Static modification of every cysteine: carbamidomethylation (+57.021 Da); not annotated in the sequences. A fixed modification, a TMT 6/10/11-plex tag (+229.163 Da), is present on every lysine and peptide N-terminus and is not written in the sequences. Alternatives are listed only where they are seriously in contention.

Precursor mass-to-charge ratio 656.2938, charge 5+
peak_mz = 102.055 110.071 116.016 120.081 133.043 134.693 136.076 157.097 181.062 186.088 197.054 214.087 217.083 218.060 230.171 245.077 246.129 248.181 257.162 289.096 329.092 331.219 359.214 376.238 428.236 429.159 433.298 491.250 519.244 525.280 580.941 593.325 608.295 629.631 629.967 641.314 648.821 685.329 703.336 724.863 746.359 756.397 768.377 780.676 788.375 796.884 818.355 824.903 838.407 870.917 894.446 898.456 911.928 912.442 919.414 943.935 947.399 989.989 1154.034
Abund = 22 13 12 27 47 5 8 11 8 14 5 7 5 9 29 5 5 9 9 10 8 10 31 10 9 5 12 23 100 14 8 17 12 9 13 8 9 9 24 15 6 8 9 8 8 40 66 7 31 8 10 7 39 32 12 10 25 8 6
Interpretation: ECPSDECGAGVFM(ox)GSHFDRHYCGK
Estimated confidence: confident, 99%
Calculated monoisotopic mass: 3276.4251 Da; Error: +2.3 ppm; Matched intensity: 68%; Cleavages seen: 13 of 23; Protein match: Ubiquitin-ribosomal protein eS31 fusion protein (Rps27a, P62983); Residues: 120-143; Residues whose order the peaks leave open: P3-S4, C7-V11, F12-M13, H16-D18, R19-H20, G23-K24
Interpreted peaks:
* 102.055 = immonium E
* 110.071 = immonium H
* 120.081 = immonium F
* 133.043 = immonium C(cam)
* 136.076 = immonium Y
* 157.097 = GV internal
* 186.088 = GAG internal
* 217.083 = DE-CO internal
* 218.060 = CG internal
* 230.171 = intact tag
* 245.077 = DE internal
* 289.096 = CGA internal
* 331.219 = a1
* 359.214 = b1
* 429.159 = PSDE internal
* 433.298 = y2
* 491.250 = a2
* 519.244 = b2
* 525.280 = y6²⁺
* 593.325 = y3
* 629.631 = y13³⁺
* 629.967 = y13³⁺+i
* 685.329 = b4-H2O
* 703.336 = b4
* 724.863 = y9²⁺
* 756.397 = y4
* 768.377 = y10²⁺
* 788.375 = y11-NH3²⁺
* 796.884 = y11²⁺
* 818.355 = b5
* 943.935 = y13²⁺
* 947.399 = b6

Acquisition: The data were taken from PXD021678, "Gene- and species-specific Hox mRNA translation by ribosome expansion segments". The biological source of the sample is Mus musculus. Conditions of this sample: strain: C3H/10T1/2; material: cell lysate; extract: 4xS1m aptamer RNA pulldown, RNase A eluate. The peptides result from digestion with trypsin. Spectra were acquired by HCD fragmentation; the instrument was LTQ Orbitrap Elite.